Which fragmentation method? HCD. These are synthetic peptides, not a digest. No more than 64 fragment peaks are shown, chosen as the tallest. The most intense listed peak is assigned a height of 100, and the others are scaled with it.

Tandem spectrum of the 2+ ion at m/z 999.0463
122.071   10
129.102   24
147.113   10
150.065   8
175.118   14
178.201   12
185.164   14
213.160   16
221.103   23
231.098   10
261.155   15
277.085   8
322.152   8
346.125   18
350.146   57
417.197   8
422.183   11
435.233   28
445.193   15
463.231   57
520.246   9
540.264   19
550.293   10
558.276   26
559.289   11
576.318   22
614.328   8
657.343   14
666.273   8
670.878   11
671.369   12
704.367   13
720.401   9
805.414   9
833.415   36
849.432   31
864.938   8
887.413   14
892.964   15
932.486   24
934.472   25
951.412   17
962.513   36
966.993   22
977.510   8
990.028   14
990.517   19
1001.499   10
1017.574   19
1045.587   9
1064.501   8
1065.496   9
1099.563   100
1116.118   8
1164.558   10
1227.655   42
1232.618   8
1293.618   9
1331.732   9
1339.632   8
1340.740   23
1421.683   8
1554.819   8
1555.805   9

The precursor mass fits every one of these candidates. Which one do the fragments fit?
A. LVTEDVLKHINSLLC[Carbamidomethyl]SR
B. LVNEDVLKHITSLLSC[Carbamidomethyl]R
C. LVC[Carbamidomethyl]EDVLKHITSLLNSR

A, i.e. LVTEDVLKHINSLLC[Carbamidomethyl]SR. Counting the matched b and y ions gives 16 for A, 4 for B and 3 for C.

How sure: near certain
Identified fragments: 1099.563: y9, 1227.655: y10, 962.513: y8, 849.432: y7, 558.276: b5, 1340.740: y11, 990.517: parent-NH3 2+, 1017.574: b9-H2O, 540.264: b5-H2O, 346.125: internal-TED, 213.160: b2, 445.193: internal-VTED, 892.964: y15 2+, 185.164: a2, 657.343: b6, 990.028: parent-H2O 2+, 175.118: y1, 422.183: y3, 670.878: y11 2+, 550.293: y9 2+, 231.098: internal-TE, 720.401: y12 2+, 1331.732: b12-H2O, 614.328: y10 2+, 1554.819: y13